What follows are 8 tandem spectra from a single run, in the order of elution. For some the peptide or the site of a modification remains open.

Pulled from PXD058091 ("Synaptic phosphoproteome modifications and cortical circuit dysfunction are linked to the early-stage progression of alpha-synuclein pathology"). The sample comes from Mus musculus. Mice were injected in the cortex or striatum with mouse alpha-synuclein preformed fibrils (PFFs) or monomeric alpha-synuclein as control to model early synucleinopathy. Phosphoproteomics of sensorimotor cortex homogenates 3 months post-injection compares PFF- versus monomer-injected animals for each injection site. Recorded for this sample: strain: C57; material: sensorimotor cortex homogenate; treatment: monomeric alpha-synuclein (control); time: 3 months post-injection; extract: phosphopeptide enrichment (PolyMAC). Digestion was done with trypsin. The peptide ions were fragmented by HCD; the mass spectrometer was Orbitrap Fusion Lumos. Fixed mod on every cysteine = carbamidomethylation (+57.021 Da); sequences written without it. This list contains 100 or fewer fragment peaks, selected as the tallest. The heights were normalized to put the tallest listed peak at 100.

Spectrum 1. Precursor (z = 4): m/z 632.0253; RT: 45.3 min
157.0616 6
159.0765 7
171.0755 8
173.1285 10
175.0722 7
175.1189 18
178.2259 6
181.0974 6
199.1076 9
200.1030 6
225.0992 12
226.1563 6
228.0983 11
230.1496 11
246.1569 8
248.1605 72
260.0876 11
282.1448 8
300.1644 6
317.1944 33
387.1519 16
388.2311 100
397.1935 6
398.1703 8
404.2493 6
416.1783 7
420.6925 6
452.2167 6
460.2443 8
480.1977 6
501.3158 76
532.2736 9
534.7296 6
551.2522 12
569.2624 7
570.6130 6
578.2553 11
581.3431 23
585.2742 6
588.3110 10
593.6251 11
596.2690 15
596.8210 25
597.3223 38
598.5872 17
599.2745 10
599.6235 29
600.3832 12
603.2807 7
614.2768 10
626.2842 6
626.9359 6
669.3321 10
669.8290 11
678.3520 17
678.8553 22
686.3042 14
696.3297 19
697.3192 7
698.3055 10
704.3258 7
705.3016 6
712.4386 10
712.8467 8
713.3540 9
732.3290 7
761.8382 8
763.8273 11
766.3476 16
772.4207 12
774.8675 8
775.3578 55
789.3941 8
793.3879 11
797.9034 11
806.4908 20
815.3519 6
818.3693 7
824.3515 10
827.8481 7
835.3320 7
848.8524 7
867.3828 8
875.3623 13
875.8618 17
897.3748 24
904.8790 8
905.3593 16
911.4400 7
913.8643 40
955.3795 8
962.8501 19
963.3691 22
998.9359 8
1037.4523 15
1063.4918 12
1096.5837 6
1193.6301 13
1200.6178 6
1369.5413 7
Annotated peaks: y(1) 175.1189, y(2) 246.1569, y(3) 317.1944, y(4) 388.2311, y(5) 501.3158, y(6) 600.3832, b(2) 159.0765, b(18)++ 962.8501, y(3)-NH3 300.1644, b(3)-H3PO4 228.0983, b(16)-H3PO4++ 827.8481, b(18)-H3PO4++ 913.8643
Best candidate: SAS(ph)TESGFHNHTDTAEGDVLAAAR at M+1, long shot, 25%; SASTESGFHNHTDT(ph)AEGDVLAAAR at M+1, long shot, 20%; SASTES(ph)GFHNHTDTAEGDVLAAAR at M+1, long shot, 15%; SAST(ph)ESGFHNHTDTAEGDVLAAAR at M+1, long shot, 10%; something else, long shot, 30%

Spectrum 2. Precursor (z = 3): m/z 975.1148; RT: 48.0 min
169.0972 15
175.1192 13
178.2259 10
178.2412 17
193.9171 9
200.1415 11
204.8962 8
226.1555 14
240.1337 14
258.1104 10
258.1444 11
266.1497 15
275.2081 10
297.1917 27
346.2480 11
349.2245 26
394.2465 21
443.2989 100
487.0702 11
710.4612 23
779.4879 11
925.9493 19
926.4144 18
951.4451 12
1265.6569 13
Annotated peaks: y(2) 275.2081, y(3) 346.2480, y(4) 443.2989, y(7) 710.4612, b(2) 226.1555, b(4) 394.2465, y(8)-H3PO4 779.4879, int PA 169.0972, int AK 200.1415, int PPA 266.1497, int PAK 297.1917
Best candidate: KPPAPPS(ph)PVQSQS(ph)PSTNWS(ph)PAVPAKK, long shot, 30%; KPPAPPS(ph)PVQSQSPS(ph)TNWS(ph)PAVPAKK, long shot, 10%; KPPAPPS(ph)PVQS(ph)QSPSTNWS(ph)PAVPAKK, long shot, 10%; KPPAPPSPVQSQS(ph)PS(ph)TNWS(ph)PAVPAKK, long shot, 10%; something else, toss-up, 40%

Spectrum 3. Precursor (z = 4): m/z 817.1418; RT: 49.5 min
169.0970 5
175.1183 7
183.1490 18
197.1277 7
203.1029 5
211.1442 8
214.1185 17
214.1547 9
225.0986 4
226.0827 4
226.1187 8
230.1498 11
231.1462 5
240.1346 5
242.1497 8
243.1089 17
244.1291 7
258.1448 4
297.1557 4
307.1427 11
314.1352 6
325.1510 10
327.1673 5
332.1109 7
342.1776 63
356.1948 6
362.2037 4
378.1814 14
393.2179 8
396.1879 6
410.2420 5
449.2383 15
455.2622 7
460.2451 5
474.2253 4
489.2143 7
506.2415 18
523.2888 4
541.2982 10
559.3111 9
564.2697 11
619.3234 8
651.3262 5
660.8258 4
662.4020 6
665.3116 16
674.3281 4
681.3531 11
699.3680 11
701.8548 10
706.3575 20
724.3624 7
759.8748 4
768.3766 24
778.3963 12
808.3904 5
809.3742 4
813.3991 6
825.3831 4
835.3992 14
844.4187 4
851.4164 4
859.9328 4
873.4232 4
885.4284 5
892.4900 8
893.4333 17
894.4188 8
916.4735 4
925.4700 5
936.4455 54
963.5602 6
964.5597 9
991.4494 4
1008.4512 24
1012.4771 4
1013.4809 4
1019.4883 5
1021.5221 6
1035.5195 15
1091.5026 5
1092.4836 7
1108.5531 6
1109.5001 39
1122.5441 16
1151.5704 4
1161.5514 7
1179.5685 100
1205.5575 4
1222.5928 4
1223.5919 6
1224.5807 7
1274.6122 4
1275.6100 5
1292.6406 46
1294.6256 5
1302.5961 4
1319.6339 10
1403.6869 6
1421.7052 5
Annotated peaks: y(3) 362.2037, y(4) 449.2383, y(5) 564.2697, y(6) 665.3116, y(7) 778.3963, y(8) 893.4333, y(9) 1008.4512, y(10) 1109.5001, y(11) 1222.5928, y(12) 1319.6339, y(27)+++ 1012.4771, b(4) 460.2451, b(5) 559.3111, y(2)-NH3 258.1448, y(10)-H2O 1091.5026, y(10)-NH3 1092.4836, y(12)-NH3 1302.5961, y(12)-H2O++ 651.3262, b(3)-H2O 314.1352, b(5)-H2O 541.2982, b(7)-H2O 699.3680, b(9)-H2O++ 489.2143, b(11)-H2O 1205.5575, b(18)-H2O++ 1013.4809, b(26)-H3PO4++ 1403.6869, a(2) 203.1029, int TN(deam)D 332.1109
Best candidate: ETTKVGTPT(ph)DIHSEKELPITN(deam)DITDSSQK, very likely, 90%
Modifications: phosphorylation on T9 and deamidation on N21 | Formula: C134H222N35O57P | Precursor error: +2.9 ppm | Matched intensity: 24% | Organism: Mus musculus

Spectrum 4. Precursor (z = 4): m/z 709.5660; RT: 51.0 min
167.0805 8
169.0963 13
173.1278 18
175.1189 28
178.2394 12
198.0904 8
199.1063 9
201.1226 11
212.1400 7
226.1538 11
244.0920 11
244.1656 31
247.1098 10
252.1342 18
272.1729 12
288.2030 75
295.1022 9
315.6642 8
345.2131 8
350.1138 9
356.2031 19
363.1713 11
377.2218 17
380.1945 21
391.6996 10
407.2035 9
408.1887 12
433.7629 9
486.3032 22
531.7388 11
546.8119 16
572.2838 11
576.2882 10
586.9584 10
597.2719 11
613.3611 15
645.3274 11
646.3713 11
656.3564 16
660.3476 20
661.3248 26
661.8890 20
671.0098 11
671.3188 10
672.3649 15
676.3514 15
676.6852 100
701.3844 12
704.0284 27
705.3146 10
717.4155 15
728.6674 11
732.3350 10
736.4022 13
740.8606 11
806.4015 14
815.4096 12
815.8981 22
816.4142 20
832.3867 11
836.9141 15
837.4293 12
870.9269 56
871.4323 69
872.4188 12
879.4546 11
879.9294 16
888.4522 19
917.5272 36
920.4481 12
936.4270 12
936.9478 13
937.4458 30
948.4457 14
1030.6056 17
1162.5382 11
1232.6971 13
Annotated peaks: y(1) 175.1189, y(2) 272.1729, y(4) 486.3032, y(6) 672.3649, y(8) 888.4522, y(14)++ 815.4096, y(15)++ 879.4546, y(16)++ 936.9478, y(8)-NH3 871.4323, y(14)-H2O++ 806.4015, y(15)-NH3++ 870.9269, y(16)++ isotope 937.4458
Best candidate: QNSLEY(ph)M(ox)DQNDDRLKSEADTLPR at M+1, toss-up, 45%; QNS(ph)LEYM(ox)DQNDDRLKSEADTLPR at M+1, long shot, 30%; QN(deam)S(ph)LEYM(ox)DQNDDRLKSEADTLPR, long shot, 5%; something else, long shot, 20%

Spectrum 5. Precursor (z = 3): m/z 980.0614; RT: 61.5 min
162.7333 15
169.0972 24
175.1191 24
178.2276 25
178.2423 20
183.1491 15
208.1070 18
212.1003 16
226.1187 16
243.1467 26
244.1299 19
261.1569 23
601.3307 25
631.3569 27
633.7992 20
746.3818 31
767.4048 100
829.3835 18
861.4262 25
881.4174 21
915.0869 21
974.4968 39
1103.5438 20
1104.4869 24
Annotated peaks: y(2) 261.1569, y(5) 631.3569, y(6) 746.3818, y(8) 974.4968, y(9) 1103.5438, y(10)++ 633.7992, b(2) 243.1467, y(2)-NH3 244.1299, b(2)-NH3 226.1187
Best candidate: KNTFTAWS(ph)EEDS(ph)DYEIDDRDVNK at M+1, long shot, 20%; KNT(ph)FTAWS(ph)EEDSDYEIDDRDVNK at M+1, long shot, 15%; KNT(ph)FTAWSEEDS(ph)DYEIDDRDVNK at M+1, long shot, 15%; KNTFT(ph)AWSEEDS(ph)DYEIDDRDVNK at M+1, long shot, 15%; something else, long shot, 35%

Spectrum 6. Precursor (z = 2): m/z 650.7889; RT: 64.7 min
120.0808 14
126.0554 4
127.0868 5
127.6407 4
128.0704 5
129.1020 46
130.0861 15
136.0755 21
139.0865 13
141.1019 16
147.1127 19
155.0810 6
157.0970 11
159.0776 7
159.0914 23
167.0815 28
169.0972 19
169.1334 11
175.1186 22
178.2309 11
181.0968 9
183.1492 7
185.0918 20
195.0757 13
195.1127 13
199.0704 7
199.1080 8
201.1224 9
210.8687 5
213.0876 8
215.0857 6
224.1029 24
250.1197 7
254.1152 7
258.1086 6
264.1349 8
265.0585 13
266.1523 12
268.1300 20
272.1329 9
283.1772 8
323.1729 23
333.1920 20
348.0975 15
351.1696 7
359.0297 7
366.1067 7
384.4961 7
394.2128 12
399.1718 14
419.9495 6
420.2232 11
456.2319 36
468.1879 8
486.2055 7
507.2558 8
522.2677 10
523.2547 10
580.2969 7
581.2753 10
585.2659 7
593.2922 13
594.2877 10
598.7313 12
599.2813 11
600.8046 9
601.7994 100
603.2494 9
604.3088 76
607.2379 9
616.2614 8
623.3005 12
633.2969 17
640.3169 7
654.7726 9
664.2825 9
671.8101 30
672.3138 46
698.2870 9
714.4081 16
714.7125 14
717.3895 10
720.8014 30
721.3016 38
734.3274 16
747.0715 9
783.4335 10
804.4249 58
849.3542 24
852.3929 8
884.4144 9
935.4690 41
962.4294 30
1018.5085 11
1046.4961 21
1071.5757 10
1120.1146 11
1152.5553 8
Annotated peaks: y(1) 147.1127, y(2) 333.1920, y(3) 420.2232, y(4) 507.2558, y(5) 604.3088, y(6) 717.3895, y(7) 804.4249, y(8) 935.4690, b(2) 265.0585, b(3) 366.1067, y(1)-H2O 129.1020, y(1)-NH3 130.0861, y(9)-H2O 1018.5085, b(2)-H3PO4 167.0815, b(3)-H3PO4 268.1300, b(3)-H2O 348.0975, b(4)-H3PO4 399.1718, b(5)-H3PO4 486.2055, b(6)-H3PO4 599.2813, precursor-H3PO4++ 601.7994, imm W 159.0914
Best candidate: S(ph)PTMSLPSSWK, near certain, 98%
Modifications: phosphorylation on S1 | Formula: C54H86N13O20PS | Precursor error: +4.8 ppm | Matched intensity: 36% | Organism: Mus musculus | Cleavage: one end was not made by the enzyme

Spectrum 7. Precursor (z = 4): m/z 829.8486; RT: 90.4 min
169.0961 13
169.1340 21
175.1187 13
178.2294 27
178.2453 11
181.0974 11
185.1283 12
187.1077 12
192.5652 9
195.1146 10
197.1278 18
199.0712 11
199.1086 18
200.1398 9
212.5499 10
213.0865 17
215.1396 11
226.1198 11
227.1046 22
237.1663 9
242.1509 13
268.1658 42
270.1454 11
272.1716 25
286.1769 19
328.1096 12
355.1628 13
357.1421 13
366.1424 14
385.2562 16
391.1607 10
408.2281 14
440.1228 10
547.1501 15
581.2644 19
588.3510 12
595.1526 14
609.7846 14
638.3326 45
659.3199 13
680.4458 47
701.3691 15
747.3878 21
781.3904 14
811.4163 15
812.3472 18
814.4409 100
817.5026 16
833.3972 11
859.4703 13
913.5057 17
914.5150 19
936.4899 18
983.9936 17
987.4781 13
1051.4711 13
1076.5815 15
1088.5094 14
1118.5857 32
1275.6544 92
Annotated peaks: y(1) 175.1187, y(2) 272.1716, y(3) 385.2562, y(6) 680.4458, y(7) 817.5026, y(10) 1118.5857, y(13)++ 747.3878, y(14)++ 811.4163, y(17)++ 983.9936, y(8)-H2O 914.5150
Best candidate: QDS(ph)DS(ph)DVVDVEDTEQDFIGEDHPVVIPR at M+1, toss-up, 60%; QDS(ph)DSDVVDVEDT(ph)EQDFIGEDHPVVIPR at M+1, long shot, 15%; QDSDS(ph)DVVDVEDT(ph)EQDFIGEDHPVVIPR at M+1, long shot, 15%
Organism: Mus musculus

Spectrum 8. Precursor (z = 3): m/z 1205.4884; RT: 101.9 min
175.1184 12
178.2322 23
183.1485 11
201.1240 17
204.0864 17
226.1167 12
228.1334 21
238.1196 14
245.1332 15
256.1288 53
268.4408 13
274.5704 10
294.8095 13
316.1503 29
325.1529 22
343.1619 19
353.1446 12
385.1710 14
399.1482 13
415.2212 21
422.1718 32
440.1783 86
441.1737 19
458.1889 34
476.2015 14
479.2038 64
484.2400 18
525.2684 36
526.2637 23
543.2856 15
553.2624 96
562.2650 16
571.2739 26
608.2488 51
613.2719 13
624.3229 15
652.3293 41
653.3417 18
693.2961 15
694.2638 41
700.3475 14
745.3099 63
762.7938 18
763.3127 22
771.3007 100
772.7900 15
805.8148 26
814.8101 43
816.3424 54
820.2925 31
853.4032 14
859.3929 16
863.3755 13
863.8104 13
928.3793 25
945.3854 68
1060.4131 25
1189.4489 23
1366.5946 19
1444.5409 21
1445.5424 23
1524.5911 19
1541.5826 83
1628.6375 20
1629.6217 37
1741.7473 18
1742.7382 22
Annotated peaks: y(1) 175.1184, y(4) 479.2038, y(5) 608.2488, y(6) 745.3099, y(7) 816.3424, y(8) 945.3854, y(9) 1060.4131, y(10) 1189.4489, y(14)++ 820.2925, y(15)++ 863.8104, b(5) 476.2015, y(12)-H3PO4++ 694.2638, y(13)-H3PO4 1444.5409, y(14)-H3PO4 1541.5826, y(14)-H3PO4++ 771.3007, y(15)-H3PO4 1628.6375, y(15)-H3PO4++ 814.8101, b(3)-H2O 256.1288, b(4)-H2O 343.1619, b(5)-H2O 458.1889, b(6)-H2O 571.2739, int LS 201.1240, int ML 245.1332, int SDL 316.1503, int VSDL 415.2212, y(13)-H3PO4 isotope 1445.5424
Best candidate: SSVSDLVNS(ph)LTSEMLMLSPGS(ph)EEDEAHEGCSR at M+1, long shot, 35%; SSVSDLVNSLTS(ph)EMLMLSPGS(ph)EEDEAHEGCSR at M+1, long shot, 25%; SSVSDLVNSLT(ph)SEMLMLSPGS(ph)EEDEAHEGCSR at M+1, long shot, 20%; something else, long shot, 20%